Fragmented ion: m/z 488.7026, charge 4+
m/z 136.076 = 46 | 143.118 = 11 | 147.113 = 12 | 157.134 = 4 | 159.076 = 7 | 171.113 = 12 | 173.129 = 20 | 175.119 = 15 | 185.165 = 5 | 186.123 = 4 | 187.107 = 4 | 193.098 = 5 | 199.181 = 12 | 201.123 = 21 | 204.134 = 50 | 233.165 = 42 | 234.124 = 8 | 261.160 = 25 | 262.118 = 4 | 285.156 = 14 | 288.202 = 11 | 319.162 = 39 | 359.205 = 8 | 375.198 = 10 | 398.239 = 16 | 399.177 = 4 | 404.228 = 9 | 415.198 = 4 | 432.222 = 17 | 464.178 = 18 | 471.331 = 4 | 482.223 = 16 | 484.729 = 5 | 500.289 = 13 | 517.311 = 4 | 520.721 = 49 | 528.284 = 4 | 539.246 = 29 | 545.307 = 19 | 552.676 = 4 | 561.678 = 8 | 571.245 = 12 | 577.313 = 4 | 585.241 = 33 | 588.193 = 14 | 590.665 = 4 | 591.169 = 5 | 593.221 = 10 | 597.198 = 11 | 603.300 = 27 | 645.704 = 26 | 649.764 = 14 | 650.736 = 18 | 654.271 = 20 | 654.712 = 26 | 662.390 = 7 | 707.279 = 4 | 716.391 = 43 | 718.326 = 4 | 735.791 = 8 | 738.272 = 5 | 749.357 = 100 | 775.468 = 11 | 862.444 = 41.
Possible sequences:
#1 IGLNFVDAGDEEDGYDGK, carrying a calcium ion in place of two protons (+37.947 Da) at an undetermined site (high, 90%)
Source protein: Outer membrane porin (Pden_2763, A1B5Q3)
Residues: 286-303
Taxon: Paracoccus denitrificans
Measured neutral mass: 1950.781 Da
Interpreted peaks:
immonium Y 136.08
a2+ 143.12
y1+ 147.11
b2+ 171.11
y2-H2O+ 186.12
y2-NH3+ 187.11
y2+ 204.13
int(GLN) 285.16
y3+ 319.16
b4+ 398.24
int(GLNF) 432.22
y4+ 482.22
a5+ 517.31
b5-NH3+ 528.28
y5+ 539.25
b5+ 545.31
y10-H2O++ 552.68
y10++ 561.68
y11-H2O++ 588.19
y11++ 597.20
y12-H2O++ 645.70
y6+ 654.27
y12++ 654.71

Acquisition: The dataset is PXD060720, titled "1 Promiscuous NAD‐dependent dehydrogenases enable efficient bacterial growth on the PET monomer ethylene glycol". The analysed material came from Paracoccus denitrificans SD1. Sample details: material: cells. Proteins were proteolysed with trypsin. Setup: Orbitrap Exploris 480, HCD.